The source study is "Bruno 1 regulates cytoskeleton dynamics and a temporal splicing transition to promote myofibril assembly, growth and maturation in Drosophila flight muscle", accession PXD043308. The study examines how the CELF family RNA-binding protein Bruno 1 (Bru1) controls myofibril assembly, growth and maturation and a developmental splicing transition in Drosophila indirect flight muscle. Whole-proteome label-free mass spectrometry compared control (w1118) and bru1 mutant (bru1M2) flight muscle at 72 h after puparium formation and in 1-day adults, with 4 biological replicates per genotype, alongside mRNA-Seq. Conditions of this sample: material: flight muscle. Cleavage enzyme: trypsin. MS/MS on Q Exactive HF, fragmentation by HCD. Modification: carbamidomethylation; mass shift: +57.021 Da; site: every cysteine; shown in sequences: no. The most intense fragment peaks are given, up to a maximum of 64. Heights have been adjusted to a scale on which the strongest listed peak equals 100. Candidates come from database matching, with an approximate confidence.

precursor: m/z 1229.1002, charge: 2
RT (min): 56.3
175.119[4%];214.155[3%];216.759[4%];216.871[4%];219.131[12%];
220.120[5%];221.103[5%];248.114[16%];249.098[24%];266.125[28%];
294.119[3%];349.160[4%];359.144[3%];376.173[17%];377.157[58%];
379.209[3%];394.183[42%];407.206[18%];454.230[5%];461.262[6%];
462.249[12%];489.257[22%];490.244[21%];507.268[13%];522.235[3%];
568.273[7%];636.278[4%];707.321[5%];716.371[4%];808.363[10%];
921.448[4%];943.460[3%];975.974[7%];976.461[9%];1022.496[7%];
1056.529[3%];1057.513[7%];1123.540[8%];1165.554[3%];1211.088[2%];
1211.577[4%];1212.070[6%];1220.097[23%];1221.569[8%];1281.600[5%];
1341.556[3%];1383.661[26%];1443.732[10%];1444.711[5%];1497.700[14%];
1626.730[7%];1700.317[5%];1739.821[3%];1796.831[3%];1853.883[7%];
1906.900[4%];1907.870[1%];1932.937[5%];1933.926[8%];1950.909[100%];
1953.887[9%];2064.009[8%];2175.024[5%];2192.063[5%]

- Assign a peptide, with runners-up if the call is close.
  QHQIPGGLENPYTTLTANDMTR - very strong

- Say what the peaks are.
  y1 175.119
b2-H2O 248.114
b2-NH3 249.098
b2 266.125
b3-H2O 376.173
b3-NH3 377.157
internal-HQI 379.209
b3 394.183
y3 407.206
internal-LENP 454.230
b4-H2O 489.257
b4-NH3 490.244
b4 507.268
y4 522.235
internal-PGGLEN 568.273
y5 636.278
y6 707.321
y7 808.363
y8 921.448
b9-NH3 943.460
y18++ 975.974
y9 1022.496
b10-H2O 1056.529
b10-NH3 1057.513
y10 1123.540
p-H2O++ 1220.097
y12 1383.661
y13 1497.700
y14 1626.730
y15 1739.821
y16 1796.831
y17 1853.883
y18 1950.909
y19 2064.009
y20-NH3 2175.024
y20 2192.063

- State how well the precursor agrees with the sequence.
  The deviation from the calculated m/z of 1229.0950 is +4.2 ppm.